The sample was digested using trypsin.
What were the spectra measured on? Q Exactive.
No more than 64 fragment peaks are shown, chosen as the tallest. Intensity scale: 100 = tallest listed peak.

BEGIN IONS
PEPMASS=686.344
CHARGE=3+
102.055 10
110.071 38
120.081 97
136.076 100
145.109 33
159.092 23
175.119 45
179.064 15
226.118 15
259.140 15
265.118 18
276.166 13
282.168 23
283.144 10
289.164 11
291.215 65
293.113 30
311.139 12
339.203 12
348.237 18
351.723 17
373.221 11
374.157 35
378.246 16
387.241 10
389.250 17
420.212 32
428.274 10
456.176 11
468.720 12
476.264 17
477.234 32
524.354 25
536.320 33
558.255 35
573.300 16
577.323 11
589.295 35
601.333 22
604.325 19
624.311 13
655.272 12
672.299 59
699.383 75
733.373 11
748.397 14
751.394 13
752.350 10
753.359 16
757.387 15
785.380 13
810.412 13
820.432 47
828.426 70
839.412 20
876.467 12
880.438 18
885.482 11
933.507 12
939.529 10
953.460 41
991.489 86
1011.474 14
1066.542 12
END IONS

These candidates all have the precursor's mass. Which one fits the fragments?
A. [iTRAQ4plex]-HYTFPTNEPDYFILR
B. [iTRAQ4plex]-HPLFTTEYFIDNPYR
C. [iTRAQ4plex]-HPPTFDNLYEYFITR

[iTRAQ4plex]-HPPTFDNLYEYFITR, listed as C.

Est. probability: 99%
Explained peaks:
y1	175.119
y2	276.166
y3	389.250
y4	536.320
y5	699.383
y6	828.426
y7	991.489
b1	282.168
b4	577.323
b4^2+	289.164
b6	839.412
b6^2+	420.212
b7	953.460
b7^2+	477.234
b8	1066.542
y2-NH3	259.140
y6-H2O	810.412
b7-NH3^2+	468.720
b11-H2O^2+	752.350
internal YE-CO	265.118
internal YF-CO	283.144
internal YE	293.113
internal YF	311.139
internal YEY	456.176
internal PPTFD	558.255
internal PPTFDN	672.299
imm(E)	102.055
imm(H)	110.071
imm(F)	120.081
imm(Y)	136.076
whole tag	145.109